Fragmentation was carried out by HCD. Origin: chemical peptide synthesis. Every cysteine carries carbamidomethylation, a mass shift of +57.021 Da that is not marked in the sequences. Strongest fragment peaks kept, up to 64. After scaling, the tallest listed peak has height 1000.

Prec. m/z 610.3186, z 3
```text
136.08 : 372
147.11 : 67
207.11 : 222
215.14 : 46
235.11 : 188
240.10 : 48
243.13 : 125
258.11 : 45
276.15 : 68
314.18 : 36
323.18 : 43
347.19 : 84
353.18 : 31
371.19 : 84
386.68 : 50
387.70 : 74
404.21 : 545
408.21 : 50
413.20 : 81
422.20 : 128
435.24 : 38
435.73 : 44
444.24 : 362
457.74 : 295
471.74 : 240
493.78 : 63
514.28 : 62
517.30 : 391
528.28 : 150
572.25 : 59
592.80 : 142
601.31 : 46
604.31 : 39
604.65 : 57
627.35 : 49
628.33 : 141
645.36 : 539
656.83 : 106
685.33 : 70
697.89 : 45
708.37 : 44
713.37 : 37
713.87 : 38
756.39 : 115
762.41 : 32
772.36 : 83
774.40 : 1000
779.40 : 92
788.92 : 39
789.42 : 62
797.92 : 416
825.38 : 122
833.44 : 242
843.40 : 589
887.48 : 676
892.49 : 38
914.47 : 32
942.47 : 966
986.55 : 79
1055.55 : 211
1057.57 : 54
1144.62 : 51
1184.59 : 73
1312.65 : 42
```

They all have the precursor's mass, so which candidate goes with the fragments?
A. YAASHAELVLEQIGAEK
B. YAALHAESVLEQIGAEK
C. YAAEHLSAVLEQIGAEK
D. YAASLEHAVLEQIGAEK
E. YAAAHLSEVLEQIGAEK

C fits best. Matched b and y ions by option: 28 for A, 28 for B, 34 for C, 31 for D and 28 for E.

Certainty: 99%
Peak labels:
  147.11 y(1)
  276.15 y(2)
  347.19 y(3)
  404.21 y(4)
  517.30 y(5)
  645.36 y(6)
  323.18 y(6)++
  774.40 y(7)
  387.70 y(7)++
  887.48 y(8)
  444.24 y(8)++
  986.55 y(9)
  493.78 y(9)++
  1144.62 y(11)
  697.89 y(13)++
  762.41 y(14)++
  797.92 y(15)++
  833.44 y(16)++
  235.11 b(2)
  572.25 b(5)
  685.33 b(6)
  772.36 b(7)
  386.68 b(7)++
  843.40 b(8)
  422.20 b(8)++
  942.47 b(9)
  471.74 b(9)++
  1055.55 b(10)
  528.28 b(10)++
  1184.59 b(11)
  592.80 b(11)++
  1312.65 b(12)
  656.83 b(12)++
  713.37 b(13)++
  627.35 y(6)-H2O
  628.33 y(6)-NH3
  314.18 y(6)-H2O++
  756.39 y(7)-H2O
  435.24 y(8)-H2O++
  435.73 y(8)-NH3++
  788.92 y(15)-H2O++
  789.42 y(15)-NH3++
  825.38 b(8)-H2O
  413.20 b(8)-H2O++
  207.11 a(2)
  914.47 a(9)
  604.31 p-H2O+++
  604.65 p-NH3+++
  215.14 int(LE-CO)
  240.10 int(EQ-H2O)
  243.13 int(LE)
  258.11 int(EQ)
  353.18 int(LEQ-H2O)
  371.19 int(LEQ)
  136.08 Y immonium
  713.87 b(13)++ 13C